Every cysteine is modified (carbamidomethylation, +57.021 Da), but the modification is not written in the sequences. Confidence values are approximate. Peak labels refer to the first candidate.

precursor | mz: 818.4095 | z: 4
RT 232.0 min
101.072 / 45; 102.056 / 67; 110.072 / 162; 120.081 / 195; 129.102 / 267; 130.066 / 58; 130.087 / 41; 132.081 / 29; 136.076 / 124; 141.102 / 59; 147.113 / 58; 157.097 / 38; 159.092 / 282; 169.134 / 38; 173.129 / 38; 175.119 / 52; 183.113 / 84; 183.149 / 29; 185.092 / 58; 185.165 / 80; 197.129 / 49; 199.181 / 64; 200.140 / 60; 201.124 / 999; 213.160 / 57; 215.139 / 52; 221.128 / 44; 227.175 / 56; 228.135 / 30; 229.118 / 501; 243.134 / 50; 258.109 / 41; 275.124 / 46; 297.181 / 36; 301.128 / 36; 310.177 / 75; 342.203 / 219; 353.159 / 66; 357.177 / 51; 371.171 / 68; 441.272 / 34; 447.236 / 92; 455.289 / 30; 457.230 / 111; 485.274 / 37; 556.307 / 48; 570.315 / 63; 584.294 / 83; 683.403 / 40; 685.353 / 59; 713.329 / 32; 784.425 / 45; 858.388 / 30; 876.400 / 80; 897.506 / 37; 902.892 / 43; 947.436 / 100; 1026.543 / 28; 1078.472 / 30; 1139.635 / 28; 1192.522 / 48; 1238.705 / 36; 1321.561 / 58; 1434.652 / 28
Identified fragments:
147.113: y1 +K
310.177: y2 +Y
447.236: y3 +H
584.294: y4 +H
713.329: y5 +E
357.177: y5^2
876.400: y6 +Y
947.436: y7 +A
1078.472: y8 +M
1192.522: y9 +N
1321.561: y10 +E
1434.652: y11 +L
229.118: b2 +DL
342.203: b3 +L
457.230: b4 +D
570.315: b5 +L
683.403: b6 +L
1238.705: b11
129.102: y1-H2O
130.087: y1-NH3
858.388: y6-H2O
201.124: a2
157.097: PS-CO internal
169.134: VP-CO internal
185.092: PS internal
185.165: LV-CO internal
197.129: VP internal
199.181: LL-CO internal
200.140: AK internal
213.160: LV internal
215.139: LE-CO internal
227.175: LL internal
243.134: LE internal
258.109: QE internal
275.124: HH internal
301.128: HY internal
353.159: PSW-H2O internal
371.171: PSW internal
441.272: DLLV internal
455.289: LLDL internal
485.274: KQEV internal
101.072: Q immonium
102.056: E immonium
110.072: H immonium
136.076: Y immonium
159.092: W immonium
Peptide: DLLDLLVEAKQEVPSWLENMAYEHHYK
Match confidence: 99%
Formula: C149H224N36O45S | Mass error: +0.7 ppm | Neutral mass: 3269.609 Da

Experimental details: The sample material stems from Homo sapiens. Sample conditions: material: peripheral blood mononuclear cells; treatment: inflammatory stimulation; extract: nuclear proteins; method: Q Exactive LC-MS/MS. Proteolysis was carried out with trypsin. Method used for fragmentation: HCD.